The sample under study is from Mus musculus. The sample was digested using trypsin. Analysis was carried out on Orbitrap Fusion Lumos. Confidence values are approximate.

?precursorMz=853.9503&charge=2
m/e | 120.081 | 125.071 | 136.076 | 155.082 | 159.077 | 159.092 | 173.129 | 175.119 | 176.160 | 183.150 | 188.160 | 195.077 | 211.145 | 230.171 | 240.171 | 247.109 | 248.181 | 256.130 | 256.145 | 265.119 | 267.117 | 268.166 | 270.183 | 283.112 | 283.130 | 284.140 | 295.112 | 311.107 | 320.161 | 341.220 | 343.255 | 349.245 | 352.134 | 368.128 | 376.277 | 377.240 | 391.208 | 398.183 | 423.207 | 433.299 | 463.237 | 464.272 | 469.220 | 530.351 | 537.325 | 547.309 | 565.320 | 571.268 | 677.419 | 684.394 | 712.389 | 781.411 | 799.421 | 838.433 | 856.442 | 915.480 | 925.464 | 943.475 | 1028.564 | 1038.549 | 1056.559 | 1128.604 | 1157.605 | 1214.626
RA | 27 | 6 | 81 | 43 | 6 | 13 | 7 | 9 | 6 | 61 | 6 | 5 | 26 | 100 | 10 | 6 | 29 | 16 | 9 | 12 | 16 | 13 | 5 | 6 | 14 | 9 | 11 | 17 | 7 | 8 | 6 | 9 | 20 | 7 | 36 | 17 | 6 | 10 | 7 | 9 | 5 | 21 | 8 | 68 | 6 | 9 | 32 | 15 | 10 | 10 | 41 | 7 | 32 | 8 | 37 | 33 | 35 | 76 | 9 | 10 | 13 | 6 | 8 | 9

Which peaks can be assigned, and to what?
230.171 (cleaved tag); 136.076 (Imm-Y); 943.475 (b7); 183.150 (int PL-28); 155.082 (int GP); 712.389 (b4); 856.442 (b6); 925.464 (b7-18); 915.480 (a7); 565.320 (b3); 799.421 (b5); 120.081 (Imm-F); 211.145 (int PL); 464.272 (b2); 377.240 (b1); 256.130 (int TGP); 283.130 (y2); 268.166 (int GPL); 1056.559 (b8); 265.119 (y2-18); 684.394 (a4); 1038.549 (b8-18); 547.309 (b3-18); 349.245 (a1); 1214.626 (b10); 1028.564 (a8); 838.433 (b6-18); 1157.605 (b9); 781.411 (b5-18); 537.325 (a3); 159.077 (int TG)

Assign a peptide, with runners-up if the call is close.
[+229.1629]-FSTFSGSITGPLYT (confident)

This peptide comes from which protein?
Neurofilament medium polypeptide (Nefm, P08553), residues 410 to 423.

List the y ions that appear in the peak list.
y2.

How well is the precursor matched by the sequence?
m/z calculated: 853.9456. Resulting error: +5.5 ppm.